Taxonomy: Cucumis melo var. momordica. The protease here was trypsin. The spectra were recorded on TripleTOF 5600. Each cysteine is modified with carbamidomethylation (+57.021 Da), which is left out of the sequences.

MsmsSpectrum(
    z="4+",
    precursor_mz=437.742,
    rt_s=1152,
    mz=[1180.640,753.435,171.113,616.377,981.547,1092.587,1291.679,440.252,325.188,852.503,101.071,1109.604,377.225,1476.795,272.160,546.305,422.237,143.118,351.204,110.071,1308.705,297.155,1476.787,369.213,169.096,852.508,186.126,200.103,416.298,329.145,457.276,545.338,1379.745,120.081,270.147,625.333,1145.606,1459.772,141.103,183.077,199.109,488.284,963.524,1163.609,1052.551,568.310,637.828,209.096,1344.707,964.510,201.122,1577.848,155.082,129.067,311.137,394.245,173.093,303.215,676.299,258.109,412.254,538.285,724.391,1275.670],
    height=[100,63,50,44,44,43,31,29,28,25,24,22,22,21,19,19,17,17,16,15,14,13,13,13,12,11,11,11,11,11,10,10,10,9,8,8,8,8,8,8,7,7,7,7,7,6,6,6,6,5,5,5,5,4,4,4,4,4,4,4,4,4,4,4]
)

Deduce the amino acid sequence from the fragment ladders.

Precursor (4+) at m/z 437.742: neutral mass 1746.939 Da.

y series (read from the C-terminus; start 19.018, water plus a proton):
y2 303.215: +284.197 = a gap that may be K + R (this step gives no order)
y3 416.298: +113.083 = L/I
y4 545.338: +129.040 = E
y5 616.377: +71.039 = A
y6 753.435: +137.058 = H
y7 852.503: +99.068 = V
y8 981.547: +129.044 = E
y9 1109.604: +128.057 = Q
y10 1180.640: +71.036 = A
y11 1308.705: +128.065 = Q
y12 1379.745: +71.040 = A
y13 1476.795: +97.050 = P
y14 1577.848: +101.053 = T
How far from the last y ion to MH+? 170.10 = a gap that may be A + V, or G + L/I (this step gives no order)

b series, read from the N-terminus, beginning at a proton (1.007):
b2 171.113: +170.106 = a gap that may be A + V, or G + L/I (this step gives no order)
b3 272.160: +101.047 = T
b4 369.213: +97.053 = P
b5 440.252: +71.039 = A
b6 568.310: +128.058 = Q

These steps get as far as <gap 170.106>TPAQAQEVHAEL<gap 284.197>, leaving the gaps open. Read L as L or I.

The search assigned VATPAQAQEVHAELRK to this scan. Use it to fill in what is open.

VA weighs 170.106, for the gap of 170.106.
RK weighs 284.196, for the gap of 284.197.
The peptide's calculated mass is 1746.938 Da.

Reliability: 99%
Ions assigned: Imm-Q = 101.071, Imm-H = 110.071, PA-CO internal = 141.103, a2 = 143.118, AT-H2O internal = 155.082, PA internal = 169.096, b2 = 171.113, AT internal = 173.093, TP internal = 199.109, AQ internal = 200.103, QE internal = 258.109, ATP internal = 270.147, b3 = 272.160, PAQ internal = 297.155, y2 = 303.215, AQE-H2O internal = 311.137, AQE internal = 329.145, b4-H2O = 351.204, b4 = 369.213, y6²⁺ = 377.225, a5 = 412.254, y3 = 416.298, b5-H2O = 422.237, b5 = 440.252, y4 = 545.338, y9-H2O²⁺ = 546.305, b6 = 568.310, y5 = 616.377, y6 = 753.435, y7 = 852.503, y8-H2O = 963.524, y8-NH3 = 964.510, y8 = 981.547, y9-NH3 = 1092.587, y9 = 1109.604, y10-NH3 = 1163.609, y10 = 1180.640, y11-NH3 = 1291.679, y11 = 1308.705, y12 = 1379.745, y13-NH3 = 1459.772, y13 = 1476.795, y14 = 1577.848